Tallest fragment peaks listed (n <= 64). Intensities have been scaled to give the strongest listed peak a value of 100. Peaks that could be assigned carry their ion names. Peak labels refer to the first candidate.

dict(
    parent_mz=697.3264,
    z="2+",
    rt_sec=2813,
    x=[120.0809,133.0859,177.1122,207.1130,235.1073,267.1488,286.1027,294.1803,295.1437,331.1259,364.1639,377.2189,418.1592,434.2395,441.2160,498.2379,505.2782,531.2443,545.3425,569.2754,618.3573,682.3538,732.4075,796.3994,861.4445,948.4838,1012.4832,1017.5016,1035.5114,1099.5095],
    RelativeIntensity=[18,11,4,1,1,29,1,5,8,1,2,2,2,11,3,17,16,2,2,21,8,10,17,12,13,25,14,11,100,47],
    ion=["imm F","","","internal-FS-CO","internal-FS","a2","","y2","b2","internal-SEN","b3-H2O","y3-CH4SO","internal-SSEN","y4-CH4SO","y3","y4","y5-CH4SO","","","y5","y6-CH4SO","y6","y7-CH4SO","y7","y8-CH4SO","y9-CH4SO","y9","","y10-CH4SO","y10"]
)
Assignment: FFSSENLAGM[+15.9949]FK 0.99
PTMs: oxidation on M10 | Calculated mass: 1392.6384 Da | Species: Chlamydomonas reinhardtii | Measured neutral mass: 1392.638 Da | Stretches of unproven order: S4-E5, F11-K12

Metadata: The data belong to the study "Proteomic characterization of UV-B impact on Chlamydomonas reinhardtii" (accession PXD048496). The sample derives from Chlamydomonas reinhardtii. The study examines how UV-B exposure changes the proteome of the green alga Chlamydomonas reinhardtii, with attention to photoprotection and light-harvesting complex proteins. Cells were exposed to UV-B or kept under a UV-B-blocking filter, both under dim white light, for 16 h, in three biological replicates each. Recorded for this sample: material: cells, membrane-enriched pellet; treatment: UV-B; time: 16 h; medium: High Salt Medium. enzyme=trypsin. Note that the instrument was Q Exactive HF.